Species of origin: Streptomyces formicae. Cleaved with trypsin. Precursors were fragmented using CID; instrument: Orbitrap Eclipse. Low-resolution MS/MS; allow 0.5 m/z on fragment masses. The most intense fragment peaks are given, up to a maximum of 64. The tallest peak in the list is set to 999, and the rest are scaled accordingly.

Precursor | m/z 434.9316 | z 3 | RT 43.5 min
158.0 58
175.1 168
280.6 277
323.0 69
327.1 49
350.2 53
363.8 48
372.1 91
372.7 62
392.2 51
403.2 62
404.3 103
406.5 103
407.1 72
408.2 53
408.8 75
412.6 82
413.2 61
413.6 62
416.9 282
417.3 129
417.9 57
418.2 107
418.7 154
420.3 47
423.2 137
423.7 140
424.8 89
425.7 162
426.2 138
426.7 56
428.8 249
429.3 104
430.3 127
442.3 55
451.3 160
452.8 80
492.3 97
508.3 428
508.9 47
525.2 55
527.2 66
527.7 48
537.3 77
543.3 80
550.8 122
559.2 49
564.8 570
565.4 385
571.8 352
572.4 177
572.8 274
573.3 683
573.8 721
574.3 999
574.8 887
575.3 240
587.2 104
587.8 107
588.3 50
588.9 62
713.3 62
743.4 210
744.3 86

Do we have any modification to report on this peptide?
Yes, report a TMTpro tag on the N-terminus.

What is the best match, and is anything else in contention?
[TMTpro]-VRPSEAALR 95%

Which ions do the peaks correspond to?
564.8 is b8^2, 508.3 is b7^2, 280.6 is b2^2 or y5^2, 743.4 is y7, 175.1 is y1, 430.3 is y4, 404.3 is b1, 372.1 is y7^2, 543.3 is b2-NH3, 158.0 is y1-NH3, 559.2 is y5

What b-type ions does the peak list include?
b1, b7 and b8.